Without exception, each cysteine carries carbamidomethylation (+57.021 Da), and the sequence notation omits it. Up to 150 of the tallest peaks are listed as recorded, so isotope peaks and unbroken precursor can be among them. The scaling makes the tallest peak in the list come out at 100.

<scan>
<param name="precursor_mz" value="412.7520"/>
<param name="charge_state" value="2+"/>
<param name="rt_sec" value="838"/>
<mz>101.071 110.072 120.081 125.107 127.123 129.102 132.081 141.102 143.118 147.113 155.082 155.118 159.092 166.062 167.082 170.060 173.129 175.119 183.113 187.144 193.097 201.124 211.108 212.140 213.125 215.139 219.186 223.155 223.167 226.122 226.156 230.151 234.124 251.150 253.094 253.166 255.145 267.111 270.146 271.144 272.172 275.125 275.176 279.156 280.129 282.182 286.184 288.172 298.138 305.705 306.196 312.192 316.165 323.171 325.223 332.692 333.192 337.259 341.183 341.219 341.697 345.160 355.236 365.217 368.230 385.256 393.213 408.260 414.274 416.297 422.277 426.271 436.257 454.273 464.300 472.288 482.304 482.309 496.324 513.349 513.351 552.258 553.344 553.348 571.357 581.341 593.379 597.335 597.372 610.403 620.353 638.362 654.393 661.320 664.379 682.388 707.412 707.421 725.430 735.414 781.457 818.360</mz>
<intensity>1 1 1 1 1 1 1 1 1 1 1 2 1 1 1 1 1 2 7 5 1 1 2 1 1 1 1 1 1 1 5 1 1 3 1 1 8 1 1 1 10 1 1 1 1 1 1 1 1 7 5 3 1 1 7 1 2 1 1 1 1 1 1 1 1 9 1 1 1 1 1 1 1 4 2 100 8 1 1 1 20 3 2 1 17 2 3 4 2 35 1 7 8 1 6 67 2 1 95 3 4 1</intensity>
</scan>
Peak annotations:
- y1 +R, 175.119
- y2 +P, 272.172
- y4 +IK, 513.351
- y5 +P, 610.403
- y5++, 305.705
- y6 +D, 725.430
- y2-NH3, 255.145
- y4-NH3, 496.324
- y5-NH3, 593.379
- y6-H2O, 707.421
Peptide: VDPIKPR
Conf.: 0.90
Competing matches: none
Elemental formula: C37H65N11O10
Bonds covered: 5 of 6
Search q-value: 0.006
Order not shown by the fragments: I4-K5

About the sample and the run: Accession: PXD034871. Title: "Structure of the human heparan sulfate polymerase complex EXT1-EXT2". The biological material was derived from Homo sapiens. Conditions of this sample: strain: FreeStyle 293-F; material: purified recombinant protein complex (EXT1-EXT2); genotype: co-expression of N-terminally truncated EXT1 and EXT2 (His-tagged, secreted); extract: in-gel trypsin digest. The proteins were cleaved with trypsin. Instrument = Q Exactive.